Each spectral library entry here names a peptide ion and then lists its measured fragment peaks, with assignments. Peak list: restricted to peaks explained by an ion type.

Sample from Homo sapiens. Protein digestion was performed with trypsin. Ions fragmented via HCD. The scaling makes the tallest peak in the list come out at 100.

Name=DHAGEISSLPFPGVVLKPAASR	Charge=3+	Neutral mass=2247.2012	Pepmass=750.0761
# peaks
{155.081, 11} internal PG
{175.119, 10} y1
{217.133, 22} internal PF-CO
{225.098, 12} a2
{226.155, 14} internal KP
{245.128, 16} internal PF
{253.093, 94} b2
{254.150, 23} internal PGV
{306.119, 7} b3-H2O
{324.130, 41} b3
{353.218, 18} internal PGVV
{381.150, 9} b4
{399.203, 9} internal PFPG
{466.302, 10} internal PGVVL
{501.277, 100} y5
{510.194, 39} b5
{547.837, 46} y11^2
{594.399, 7} internal PGVVLK
{623.278, 30} b6
{629.373, 38} y6
{669.898, 18} y13^2
{692.301, 9} b7-H2O
{710.309, 13} b7
{742.457, 50} y7
{779.333, 31} b8-H2O
{797.343, 25} b8
{841.526, 46} y8
{882.432, 9} a9
{892.417, 58} b9-H2O
{910.427, 65} b9
{940.594, 7} y9
{997.615, 28} y10
{1094.667, 91} y11
{1154.548, 29} b11
{1241.737, 10} y12
{1338.788, 32} y13
END
Estimated probability: 99%